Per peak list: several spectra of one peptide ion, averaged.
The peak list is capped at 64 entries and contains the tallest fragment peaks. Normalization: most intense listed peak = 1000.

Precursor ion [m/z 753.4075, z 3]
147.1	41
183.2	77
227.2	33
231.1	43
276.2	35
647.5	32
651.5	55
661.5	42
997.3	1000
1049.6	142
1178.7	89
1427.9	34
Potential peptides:
1. HKPPIEELHQFLEFQLPR: 0.60
Fragment annotation: 1049.6 y8 | 1427.9 y11 | 997.3 y16^2 | 231.1 b4^2

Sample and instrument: organism=Zea mays. The method of fragmentation was HCD. MS2 resolution: low (0.5 m/z tolerance).